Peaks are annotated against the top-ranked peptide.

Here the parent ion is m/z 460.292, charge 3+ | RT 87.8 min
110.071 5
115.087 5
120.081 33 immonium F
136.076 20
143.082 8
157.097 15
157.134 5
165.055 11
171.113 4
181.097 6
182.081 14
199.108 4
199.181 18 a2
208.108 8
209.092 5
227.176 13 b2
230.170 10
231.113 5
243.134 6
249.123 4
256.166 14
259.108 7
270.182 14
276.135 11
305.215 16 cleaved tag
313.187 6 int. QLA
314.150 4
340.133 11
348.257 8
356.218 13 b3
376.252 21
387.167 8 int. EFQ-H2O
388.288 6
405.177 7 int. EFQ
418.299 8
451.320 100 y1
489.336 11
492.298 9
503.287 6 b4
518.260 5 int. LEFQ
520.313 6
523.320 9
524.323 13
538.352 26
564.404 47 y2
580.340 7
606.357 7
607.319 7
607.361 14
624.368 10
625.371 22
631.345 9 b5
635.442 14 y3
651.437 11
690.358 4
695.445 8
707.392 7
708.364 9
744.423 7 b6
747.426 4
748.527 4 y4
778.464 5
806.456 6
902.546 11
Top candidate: LLEFQLALK(+304.21)
Chance of being right: 99%
Chemical formula: C60[13C]7H112N12[15N]2O16
Monoisotopic mass: 1377.8556 Da
Share of listed intensity explained: 41%
Bond coverage: 7 of 8
Protein's organism: Rattus norvegicus
Observed mass: 1377.854 Da

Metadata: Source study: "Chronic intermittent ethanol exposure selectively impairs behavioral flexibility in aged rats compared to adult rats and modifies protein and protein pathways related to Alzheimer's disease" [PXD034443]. The origin of the sample is Rattus norvegicus. The sample: material: hippocampus; time: young adult (8 weeks old at start); tmt mix: ethanol gavage and water gavage rats; fraction: 11. Proteolytic enzyme: trypsin. Source instrument: Q Exactive HF.